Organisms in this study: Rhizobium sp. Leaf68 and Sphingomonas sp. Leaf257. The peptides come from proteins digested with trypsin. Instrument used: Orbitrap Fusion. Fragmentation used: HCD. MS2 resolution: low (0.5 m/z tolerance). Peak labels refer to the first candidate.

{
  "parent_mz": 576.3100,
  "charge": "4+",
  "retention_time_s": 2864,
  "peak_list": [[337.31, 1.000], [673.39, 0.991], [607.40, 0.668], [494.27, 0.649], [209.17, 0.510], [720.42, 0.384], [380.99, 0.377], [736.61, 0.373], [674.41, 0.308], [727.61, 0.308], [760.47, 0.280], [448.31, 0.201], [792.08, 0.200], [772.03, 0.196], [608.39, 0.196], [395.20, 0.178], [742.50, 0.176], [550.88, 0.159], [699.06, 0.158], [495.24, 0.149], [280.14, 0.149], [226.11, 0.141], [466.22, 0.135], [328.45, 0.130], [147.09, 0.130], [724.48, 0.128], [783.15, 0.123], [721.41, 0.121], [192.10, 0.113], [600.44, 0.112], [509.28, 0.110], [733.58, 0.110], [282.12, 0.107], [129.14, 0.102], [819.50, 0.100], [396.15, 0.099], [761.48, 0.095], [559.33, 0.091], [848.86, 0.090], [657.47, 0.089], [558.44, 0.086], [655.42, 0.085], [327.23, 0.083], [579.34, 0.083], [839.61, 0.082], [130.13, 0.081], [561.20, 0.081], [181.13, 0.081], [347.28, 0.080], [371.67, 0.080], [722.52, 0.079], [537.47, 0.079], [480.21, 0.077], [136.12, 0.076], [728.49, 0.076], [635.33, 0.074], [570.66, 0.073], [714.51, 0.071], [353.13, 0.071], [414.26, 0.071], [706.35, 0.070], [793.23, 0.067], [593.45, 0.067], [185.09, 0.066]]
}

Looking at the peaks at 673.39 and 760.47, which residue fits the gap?
The separation is 87.08, consistent with serine (S) at residue mass 87.03.

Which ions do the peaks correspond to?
{"129.14": "y1-H2O", "147.09": "y1", "181.13": "a2", "209.17": "b2", "280.14": "b3", "337.31": "y6 2+", "347.28": "y3", "380.99": "y7 2+", "395.20": "b4", "448.31": "y4", "494.27": "b5", "495.24": "b5 isotope", "550.88": "b11 2+", "559.33": "y5-NH3", "579.34": "a6", "600.44": "b12 2+", "607.40": "b6", "608.39": "b6 isotope", "655.42": "y6-H2O", "657.47": "b14 2+", "673.39": "y6", "674.41": "y6 isotope", "720.42": "b7", "721.41": "b7 isotope", "727.61": "b16-H2O 2+", "736.61": "b16 2+", "742.50": "y16 2+ or y7-H2O", "760.47": "y7", "761.48": "y7 isotope", "772.03": "b17 2+", "792.08": "y17 2+", "819.50": "b8"}

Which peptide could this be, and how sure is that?
1. AHADVILVSGHVGGTGASPQTSIK - secure, 99%